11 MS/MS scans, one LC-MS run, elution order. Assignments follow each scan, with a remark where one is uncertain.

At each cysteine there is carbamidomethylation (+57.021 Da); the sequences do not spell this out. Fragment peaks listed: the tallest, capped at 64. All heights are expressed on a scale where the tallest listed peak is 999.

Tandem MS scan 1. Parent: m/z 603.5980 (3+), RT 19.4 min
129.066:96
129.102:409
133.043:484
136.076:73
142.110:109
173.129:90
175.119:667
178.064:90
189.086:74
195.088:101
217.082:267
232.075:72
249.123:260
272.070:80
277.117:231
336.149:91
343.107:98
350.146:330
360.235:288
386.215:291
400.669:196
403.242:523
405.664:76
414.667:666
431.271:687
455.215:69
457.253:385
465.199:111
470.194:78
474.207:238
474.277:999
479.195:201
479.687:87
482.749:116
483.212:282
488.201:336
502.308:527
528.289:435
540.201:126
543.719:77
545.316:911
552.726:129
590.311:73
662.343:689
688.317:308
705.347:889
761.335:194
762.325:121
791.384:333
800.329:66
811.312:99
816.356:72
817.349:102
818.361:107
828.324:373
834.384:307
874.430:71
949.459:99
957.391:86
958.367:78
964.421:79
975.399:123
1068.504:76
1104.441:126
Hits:
1. CKGHSEEFECAAGK[+43.0058]R (90%)
Molecular formula: C72H113N25O26S2
Monoisotopic mass: 1807.7730 Da
Precursor error: -0.5 ppm
Protein: Uncharacterized protein (DPMN_031324, A0A9D4RH80)
Protein positions: 954-968
Residues whose order the peaks leave open: C1-H4, S5-E6, G13-K14
Fragment ions: 175.119 -> y(1)+, 403.242 -> y(3)+, 474.277 -> y(4)+, 545.316 -> y(5)+, 705.347 -> y(6)+, 834.384 -> y(7)+, 483.212 -> b(4)+, 350.146 -> b(6)++, 828.324 -> b(7)+, 414.667 -> b(7)++, 975.399 -> b(8)+, 488.201 -> b(8)++, 1104.441 -> b(9)+, 552.726 -> b(9)++, 386.215 -> y(3)-NH3+, 457.253 -> y(4)-NH3+, 528.289 -> y(5)-NH3+, 688.317 -> y(6)-NH3+, 817.349 -> y(7)-NH3+, 964.421 -> y(8)-NH3+, 816.356 -> y(14)-NH3++, 465.199 -> b(4)-H2O+, 277.117 -> b(5)-NH3++, 811.312 -> b(7)-NH3+, 405.664 -> b(7)-H2O++, 957.391 -> b(8)-H2O+, 958.367 -> b(8)-NH3+, 479.195 -> b(8)-H2O++, 479.687 -> b(8)-NH3++, 543.719 -> b(9)-H2O++, 133.043 -> a(1)+, 455.215 -> a(4)+, 800.329 -> a(7)+, 129.066 -> internal-AG, 189.086 -> internal-SE-CO, 195.088 -> internal-GH, 217.082 -> internal-SE, 232.075 -> internal-CA

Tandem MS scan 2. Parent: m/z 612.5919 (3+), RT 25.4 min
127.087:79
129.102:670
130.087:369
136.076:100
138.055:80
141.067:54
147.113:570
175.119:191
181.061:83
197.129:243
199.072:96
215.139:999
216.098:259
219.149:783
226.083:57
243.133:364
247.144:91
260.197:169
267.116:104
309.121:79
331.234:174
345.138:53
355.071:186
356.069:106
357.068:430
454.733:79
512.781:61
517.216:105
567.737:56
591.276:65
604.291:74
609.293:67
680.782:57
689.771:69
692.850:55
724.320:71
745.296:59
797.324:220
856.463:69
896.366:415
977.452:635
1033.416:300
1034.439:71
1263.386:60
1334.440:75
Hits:
1. LESQEDTHGDDM[+31.9898]DALK (85%)
2. anything else (15%)
Molecular formula: C72H114N20O34S
Monoisotopic mass: 1834.7527 Da
Precursor error: +0.6 ppm
Protein: Superoxide dismutase copper/zinc binding domain-containing protein (DPMN_117744, A0A9D4JL19)
Protein positions: 38-53
Residues whose order the peaks leave open: L1-E2, S3-Q4, E5-D6, G9-D10, M12-D13
Fragment ions: 147.113 -> y(1)+, 260.197 -> y(2)+, 331.234 -> y(3)+, 609.293 -> y(5)+, 724.320 -> y(6)+, 896.366 -> y(8)+, 1033.416 -> y(9)+, 517.216 -> y(9)++, 567.737 -> y(10)++, 689.771 -> y(12)++, 797.324 -> y(14)++, 243.133 -> b(2)+, 129.102 -> y(1)-H2O+, 130.087 -> y(1)-NH3+, 591.276 -> y(5)-H2O+, 745.296 -> y(13)-NH3++, 215.139 -> a(2)+, 216.098 -> internal-SQ, 345.138 -> internal-ESQ

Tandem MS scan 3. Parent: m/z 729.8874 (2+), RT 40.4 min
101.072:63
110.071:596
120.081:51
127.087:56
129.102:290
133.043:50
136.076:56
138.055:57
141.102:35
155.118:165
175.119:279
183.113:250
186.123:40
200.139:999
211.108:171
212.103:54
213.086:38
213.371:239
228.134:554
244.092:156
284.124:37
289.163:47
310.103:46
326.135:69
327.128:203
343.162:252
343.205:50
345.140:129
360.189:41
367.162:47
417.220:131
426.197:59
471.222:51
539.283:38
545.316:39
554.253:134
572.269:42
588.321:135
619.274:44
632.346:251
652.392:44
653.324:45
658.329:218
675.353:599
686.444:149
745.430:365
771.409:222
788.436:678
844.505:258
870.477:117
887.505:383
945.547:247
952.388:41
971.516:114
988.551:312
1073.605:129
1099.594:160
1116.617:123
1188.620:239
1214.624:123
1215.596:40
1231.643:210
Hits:
1. NLDQTVISK[+43.0058]QNR (90%)
Molecular formula: C59H103N21O22
Monoisotopic mass: 1457.7587 Da
Precursor error: +1.1 ppm
Protein: C-type lectin domain-containing protein (DPMN_160542, A0A9D4ENN9)
Protein positions: 276-287
Residues whose order the peaks leave open: N1-L2
Fragment ions: 175.119 -> y(1)+, 289.163 -> y(2)+, 417.220 -> y(3)+, 588.321 -> y(4)+, 675.353 -> y(5)+, 788.436 -> y(6)+, 887.505 -> y(7)+, 988.551 -> y(8)+, 1116.617 -> y(9)+, 1231.643 -> y(10)+, 228.134 -> b(2)+, 343.162 -> b(3)+, 471.222 -> b(4)+, 572.269 -> b(5)+, 658.329 -> y(5)-NH3+, 771.409 -> y(6)-NH3+, 870.477 -> y(7)-NH3+, 971.516 -> y(8)-NH3+, 1099.594 -> y(9)-NH3+, 1214.624 -> y(10)-NH3+, 211.108 -> b(2)-NH3+, 326.135 -> b(3)-NH3+, 554.253 -> b(5)-H2O+, 653.324 -> b(6)-H2O+, 200.139 -> a(2)+, 244.092 -> internal-DQ, 327.128 -> internal-DQT-H2O, 345.140 -> internal-DQT, 101.072 -> imm Q

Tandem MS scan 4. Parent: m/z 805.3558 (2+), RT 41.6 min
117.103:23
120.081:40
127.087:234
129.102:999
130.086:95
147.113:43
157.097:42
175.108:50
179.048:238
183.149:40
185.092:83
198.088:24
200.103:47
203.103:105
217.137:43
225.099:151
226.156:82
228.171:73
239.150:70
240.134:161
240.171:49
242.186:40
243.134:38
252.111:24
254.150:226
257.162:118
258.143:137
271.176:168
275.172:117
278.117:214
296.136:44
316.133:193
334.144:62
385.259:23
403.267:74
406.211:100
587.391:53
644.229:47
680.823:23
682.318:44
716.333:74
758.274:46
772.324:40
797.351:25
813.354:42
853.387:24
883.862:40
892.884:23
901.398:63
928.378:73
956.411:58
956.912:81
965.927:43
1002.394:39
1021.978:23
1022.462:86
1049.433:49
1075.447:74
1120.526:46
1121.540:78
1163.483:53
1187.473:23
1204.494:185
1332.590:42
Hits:
1. TTMINHDDFQ[+0.9840]KVC (99%)
Molecular formula: C67H104N18O24S2
Monoisotopic mass: 1608.6912 Da
Precursor error: +3.6 ppm
Protein: Uncharacterized protein (DPMN_002032, A0A9D4RTL1)
Protein positions: 161-173
Residues whose order the peaks leave open: H6-D7
Fragment ions: 179.048 -> y(1)+, 278.117 -> y(2)+, 406.211 -> y(3)+, 682.318 -> y(5)+, 797.351 -> y(6)+, 1049.433 -> y(8)+, 1163.483 -> y(9)+, 203.103 -> b(2)+, 334.144 -> b(3)+, 813.354 -> b(7)+, 928.378 -> b(8)+, 1075.447 -> b(9)+, 1204.494 -> b(10)+, 1332.590 -> b(11)+, 716.333 -> b(12)++, 185.092 -> b(2)-H2O+, 316.133 -> b(3)-H2O+, 1187.473 -> b(10)-NH3+, 175.108 -> a(2)+, 120.081 -> imm F

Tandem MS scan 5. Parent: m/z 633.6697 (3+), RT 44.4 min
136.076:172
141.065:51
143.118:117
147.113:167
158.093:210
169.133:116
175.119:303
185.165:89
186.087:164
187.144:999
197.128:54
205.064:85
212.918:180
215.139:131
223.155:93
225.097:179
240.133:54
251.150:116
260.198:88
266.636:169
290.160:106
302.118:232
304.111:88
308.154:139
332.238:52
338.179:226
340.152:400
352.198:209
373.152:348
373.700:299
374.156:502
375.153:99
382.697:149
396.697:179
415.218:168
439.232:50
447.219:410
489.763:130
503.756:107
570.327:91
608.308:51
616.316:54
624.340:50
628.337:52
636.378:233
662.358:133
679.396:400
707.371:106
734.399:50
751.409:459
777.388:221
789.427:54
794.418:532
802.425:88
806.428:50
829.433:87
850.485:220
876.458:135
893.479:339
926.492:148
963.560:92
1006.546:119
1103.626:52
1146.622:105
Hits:
1. TLHSIHGM[+15.9949]IVDGLK[+43.0058]YR (90%)
Molecular formula: C83H135N25O24S
Monoisotopic mass: 1897.9833 Da
Precursor error: +2.1 ppm
Protein: Uncharacterized protein (DPMN_026951, A0A9D4LUD5)
Protein positions: 285-300
Residues whose order the peaks leave open: T1-L2, I5-G7, G12-K14
Fragment ions: 175.119 -> y(1)+, 338.179 -> y(2)+, 679.396 -> y(5)+, 794.418 -> y(6)+, 893.479 -> y(7)+, 215.139 -> b(2)+, 352.198 -> b(3)+, 439.232 -> b(4)+, 373.700 -> b(7)++, 447.219 -> b(8)++, 503.756 -> b(9)++, 158.093 -> y(1)-NH3+, 662.358 -> y(5)-NH3+, 777.388 -> y(6)-NH3+, 876.458 -> y(7)-NH3+, 1146.622 -> y(10)-CH4SO+, 197.128 -> b(2)-H2O+, 829.433 -> b(8)-CH4SO+, 187.144 -> a(2)+, 205.064 -> internal-GM[+15.9949], 223.155 -> internal-LH-CO, 225.097 -> internal-HS, 251.150 -> internal-LH, 136.076 -> imm Y

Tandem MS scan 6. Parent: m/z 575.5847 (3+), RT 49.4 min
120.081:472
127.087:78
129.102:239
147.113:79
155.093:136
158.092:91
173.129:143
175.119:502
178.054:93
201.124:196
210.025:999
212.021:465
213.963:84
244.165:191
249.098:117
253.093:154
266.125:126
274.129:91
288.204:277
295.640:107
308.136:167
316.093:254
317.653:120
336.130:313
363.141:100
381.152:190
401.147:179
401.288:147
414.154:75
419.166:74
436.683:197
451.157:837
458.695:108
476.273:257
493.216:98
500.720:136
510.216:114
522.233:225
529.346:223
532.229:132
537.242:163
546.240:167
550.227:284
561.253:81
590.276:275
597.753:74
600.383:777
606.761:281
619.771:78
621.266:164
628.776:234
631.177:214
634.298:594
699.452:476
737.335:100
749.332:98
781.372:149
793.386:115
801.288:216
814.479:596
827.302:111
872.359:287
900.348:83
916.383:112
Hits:
1. HQDPDITVFPTCTR and a potassium ion in place of a proton (+37.956 Da), position not fixed by the fragments (90%)
Protein: Platelet-derived growth factor (PDGF) family profile domain-containing protein (DPMN_116218, A0A9D4QTC7)
Protein positions: 93-106
Fragment ions: 175.119 -> y(1)+, 537.242 -> y(4)+, 634.298 -> y(5)+, 317.653 -> y(5)++, 781.372 -> y(6)+, 266.125 -> b(2)+, 381.152 -> b(3)+, 631.177 -> b(5)+, 316.093 -> b(5)++, 546.240 -> b(9)++, 158.092 -> y(1)-NH3+, 419.166 -> y(3)-NH3+, 249.098 -> b(2)-NH3+, 363.141 -> b(3)-H2O+, 827.302 -> b(7)-H2O+, 414.154 -> b(7)-H2O++, 120.081 -> imm F

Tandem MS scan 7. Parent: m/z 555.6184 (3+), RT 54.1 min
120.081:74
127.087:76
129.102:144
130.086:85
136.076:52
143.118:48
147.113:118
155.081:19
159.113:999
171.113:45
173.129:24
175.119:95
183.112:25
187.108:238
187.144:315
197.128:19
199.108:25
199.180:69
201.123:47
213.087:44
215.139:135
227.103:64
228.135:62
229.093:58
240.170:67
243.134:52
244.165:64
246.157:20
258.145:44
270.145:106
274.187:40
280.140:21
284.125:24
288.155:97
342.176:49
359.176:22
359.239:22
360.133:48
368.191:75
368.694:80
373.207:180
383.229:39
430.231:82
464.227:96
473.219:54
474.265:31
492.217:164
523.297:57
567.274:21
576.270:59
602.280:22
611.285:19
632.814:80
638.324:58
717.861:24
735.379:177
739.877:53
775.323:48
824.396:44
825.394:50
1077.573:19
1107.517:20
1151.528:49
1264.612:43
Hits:
1. SVTLLGENNQITPEK plus a sodium ion in place of a proton (+21.982 Da), site not determined (90%)
Fragment ions: 147.113 -> y(1)+, 373.207 -> y(3)+, 1151.528 -> y(10)+, 576.270 -> y(10)++, 1264.612 -> y(11)+, 632.814 -> y(11)++, 739.877 -> y(13)++, 187.108 -> b(2)+, 288.155 -> b(3)+, 129.102 -> y(1)-H2O+, 130.086 -> y(1)-NH3+, 258.145 -> y(2)-H2O+, 270.145 -> b(3)-H2O+, 383.229 -> b(4)-H2O+, 159.113 -> a(2)+, 143.118 -> internal-LG-CO, 171.113 -> internal-LG, 173.129 -> internal-VT-CO, 183.112 -> internal-VT-H2O, 187.144 -> internal-TL-CO, 197.128 -> internal-TL-H2O, 199.108 -> internal-TP, 201.123 -> internal-VT, 215.139 -> internal-TL, 227.103 -> internal-PE, 229.093 -> internal-NN

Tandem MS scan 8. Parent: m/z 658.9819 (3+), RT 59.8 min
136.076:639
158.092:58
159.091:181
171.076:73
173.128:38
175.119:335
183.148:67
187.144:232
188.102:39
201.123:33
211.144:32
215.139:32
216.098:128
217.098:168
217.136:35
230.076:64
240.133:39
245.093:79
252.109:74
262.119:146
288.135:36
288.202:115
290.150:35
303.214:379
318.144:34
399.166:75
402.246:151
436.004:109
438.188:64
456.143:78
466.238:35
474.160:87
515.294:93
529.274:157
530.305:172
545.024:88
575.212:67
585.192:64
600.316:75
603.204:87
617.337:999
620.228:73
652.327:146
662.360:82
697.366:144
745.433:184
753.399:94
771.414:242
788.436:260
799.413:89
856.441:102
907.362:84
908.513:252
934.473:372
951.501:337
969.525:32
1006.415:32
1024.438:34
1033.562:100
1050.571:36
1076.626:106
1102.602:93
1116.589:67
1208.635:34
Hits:
1. FNGGDEFGTVYK[+43.0058]SQNLR (90%)
Molecular formula: C86H127N25O29
Monoisotopic mass: 1973.9232 Da
Precursor error: +0.4 ppm
Protein: Uncharacterized protein (DPMN_031324, A0A9D4RH80)
Protein positions: 159-175
Residues whose order the peaks leave open: F1-N2, G3-E6, G8-T9
Fragment ions: 175.119 -> y(1)+, 288.202 -> y(2)+, 402.246 -> y(3)+, 530.305 -> y(4)+, 617.337 -> y(5)+, 788.436 -> y(6)+, 951.501 -> y(7)+, 1050.571 -> y(8)+, 1208.635 -> y(10)+, 262.119 -> b(2)+, 620.228 -> b(6)+, 1024.438 -> b(10)+, 158.092 -> y(1)-NH3+, 600.316 -> y(5)-NH3+, 771.414 -> y(6)-NH3+, 934.473 -> y(7)-NH3+, 245.093 -> b(2)-NH3+, 474.160 -> b(5)-NH3+, 603.204 -> b(6)-NH3+, 907.362 -> b(9)-H2O+, 173.128 -> internal-TV-CO, 188.102 -> internal-SQ-CO, 201.123 -> internal-TV, 216.098 -> internal-SQ, 230.076 -> internal-GGD, 136.076 -> imm Y

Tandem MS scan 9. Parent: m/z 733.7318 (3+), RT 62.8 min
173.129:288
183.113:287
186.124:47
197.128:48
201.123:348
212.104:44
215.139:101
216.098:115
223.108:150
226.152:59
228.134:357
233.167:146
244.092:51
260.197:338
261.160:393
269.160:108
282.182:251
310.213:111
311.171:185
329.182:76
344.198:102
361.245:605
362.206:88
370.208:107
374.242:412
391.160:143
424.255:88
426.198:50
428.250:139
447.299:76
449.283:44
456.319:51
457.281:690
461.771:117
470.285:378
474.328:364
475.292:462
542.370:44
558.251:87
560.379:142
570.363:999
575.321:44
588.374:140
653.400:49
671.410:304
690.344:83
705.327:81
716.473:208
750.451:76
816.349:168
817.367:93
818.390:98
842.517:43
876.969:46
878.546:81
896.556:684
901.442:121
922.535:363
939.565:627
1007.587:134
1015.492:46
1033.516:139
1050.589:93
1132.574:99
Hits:
1. VTVQFDQTNVQPK[+43.0058]TPVNLK (90%)
Molecular formula: C97H159N27O31
Monoisotopic mass: 2198.1695 Da
Precursor error: +1.8 ppm
Protein: Uncharacterized protein (DPMN_108715, A0A9D4K9F4)
Protein positions: 606-624
Residues whose order the peaks leave open: V1-T2, V3-Q4, Q7-V10, P15-V16, L18-K19
Fragment ions: 260.197 -> y(2)+, 374.242 -> y(3)+, 570.363 -> y(5)+, 671.410 -> y(6)+, 842.517 -> y(7)+, 939.565 -> y(8)+, 470.285 -> y(8)++, 201.123 -> b(2)+, 428.250 -> b(4)+, 575.321 -> b(5)+, 690.344 -> b(6)+, 1132.574 -> b(10)+, 653.400 -> y(6)-H2O+, 922.535 -> y(8)-NH3+, 461.771 -> y(8)-NH3++, 1050.589 -> y(9)-NH3+, 183.113 -> b(2)-H2O+, 282.182 -> b(3)-H2O+, 901.442 -> b(8)-H2O+, 1015.492 -> b(9)-H2O+, 173.129 -> a(2)+, 197.128 -> internal-PV, 216.098 -> internal-TN, 228.134 -> internal-VQ, 244.092 -> internal-DQ, 269.160 -> internal-PK[+43.0058], 311.171 -> internal-PVN, 329.182 -> internal-TVQ, 370.208 -> internal-PK[+43.0058]T, 391.160 -> internal-QFD, 424.255 -> internal-PVNL

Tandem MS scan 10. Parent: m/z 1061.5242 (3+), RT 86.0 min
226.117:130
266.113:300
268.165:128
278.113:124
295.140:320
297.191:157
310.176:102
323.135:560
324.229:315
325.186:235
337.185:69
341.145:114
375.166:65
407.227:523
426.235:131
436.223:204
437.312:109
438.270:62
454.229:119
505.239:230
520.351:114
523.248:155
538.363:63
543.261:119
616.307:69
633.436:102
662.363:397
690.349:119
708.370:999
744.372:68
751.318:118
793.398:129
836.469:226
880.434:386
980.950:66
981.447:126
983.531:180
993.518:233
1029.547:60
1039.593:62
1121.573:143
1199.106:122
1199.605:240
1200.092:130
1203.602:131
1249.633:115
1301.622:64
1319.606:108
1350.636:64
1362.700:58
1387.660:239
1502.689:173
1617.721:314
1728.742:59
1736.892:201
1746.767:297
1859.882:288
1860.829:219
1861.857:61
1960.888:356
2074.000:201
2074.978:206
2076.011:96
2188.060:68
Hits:
1. EGPGLSMNPLLLTLEDDS[-18.0106]DGYFKPGFPYK (60%)
2. EGPGLSMNPLLLTLEDDSD[-18.0106]GYFKPGFPYK (25%)
3. anything else (15%)
Too few site-determining ions to place the modification firmly.
Fragment ions, taking the likeliest candidate: 310.176 -> y(2)+, 407.227 -> y(3)+, 708.370 -> y(6)+, 836.469 -> y(7)+, 983.531 -> y(8)+, 1203.602 -> y(10)+, 1387.660 -> y(12)+, 1502.689 -> y(13)+, 1617.721 -> y(14)+, 1746.767 -> y(15)+, 1960.888 -> y(17)+, 980.950 -> y(17)++, 2074.000 -> y(18)+, 1199.106 -> y(21)++, 341.145 -> b(4)+, 454.229 -> b(5)+, 1301.622 -> y(11)-NH3+, 1728.742 -> y(15)-H2O+, 266.113 -> b(3)-H2O+, 323.135 -> b(4)-H2O+, 436.223 -> b(5)-H2O+, 523.248 -> b(6)-H2O+, 426.235 -> a(5)+, 268.165 -> internal-PGL, 324.229 -> internal-PLL, 325.186 -> internal-NPL, 437.312 -> internal-PLLL, 438.270 -> internal-NPLL, 538.363 -> internal-PLLLT, 981.447 -> y(17)++ isotope, 1199.605 -> y(21)++ isotope

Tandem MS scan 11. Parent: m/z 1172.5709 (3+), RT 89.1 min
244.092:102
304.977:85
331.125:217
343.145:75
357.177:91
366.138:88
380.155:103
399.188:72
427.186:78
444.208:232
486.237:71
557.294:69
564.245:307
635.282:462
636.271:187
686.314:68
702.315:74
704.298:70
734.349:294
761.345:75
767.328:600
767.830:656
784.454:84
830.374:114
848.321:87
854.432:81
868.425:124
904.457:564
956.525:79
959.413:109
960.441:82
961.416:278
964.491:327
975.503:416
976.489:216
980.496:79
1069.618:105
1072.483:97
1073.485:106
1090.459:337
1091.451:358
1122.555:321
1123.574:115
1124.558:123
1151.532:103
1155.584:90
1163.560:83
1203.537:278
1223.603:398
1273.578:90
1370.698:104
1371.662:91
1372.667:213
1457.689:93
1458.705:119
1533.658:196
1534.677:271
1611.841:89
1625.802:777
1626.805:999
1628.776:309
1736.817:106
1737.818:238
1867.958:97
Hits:
1. MPVSDCSALELSNEIIQPASFTFAGLVACQEK via the M+3 peak (90%)
Molecular formula: C152H242N38O51S3
Monoisotopic mass: 3511.6673 Da
Protein: Sushi, von Willebrand factor type A, EGF and pentraxin domain-containing protein 1 (DPMN_082738, A0A9D3Y9T2)
Protein positions: 780-811
Residues whose order the peaks leave open: M1-A8, S12-E14, I15-Q17, P18-A19, G25-L26, C29-K32
Fragment ions: 564.245 -> y(4)+, 635.282 -> y(5)+, 734.349 -> y(6)+, 904.457 -> y(8)+, 975.503 -> y(9)+, 1122.555 -> y(10)+, 1223.603 -> y(11)+, 1370.698 -> y(12)+, 1457.689 -> y(13)+, 1625.802 -> y(15)+, 1155.584 -> y(21)++, 848.321 -> b(8)+, 961.416 -> b(9)+, 1090.459 -> b(10)+, 1203.537 -> b(11)+, 1533.658 -> b(14)+, 1736.817 -> y(16)-NH3+, 868.425 -> y(16)-H2O++, 244.092 -> internal-NE, 331.125 -> internal-SNE, 357.177 -> internal-NEI, 399.188 -> internal-PVSD, 444.208 -> internal-ELSN, 1458.705 -> y(13)+ isotope, 1626.805 -> y(15)+ isotope, 1737.818 -> y(16)-NH3+ isotope

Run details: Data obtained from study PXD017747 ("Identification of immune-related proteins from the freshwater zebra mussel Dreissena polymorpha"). The sample originates from Dreissena polymorpha. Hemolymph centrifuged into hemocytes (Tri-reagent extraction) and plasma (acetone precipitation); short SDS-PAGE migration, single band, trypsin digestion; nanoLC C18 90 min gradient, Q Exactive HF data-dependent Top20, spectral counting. Peptides were produced with trypsin as the protease. The measurements were made on Q Exactive HF.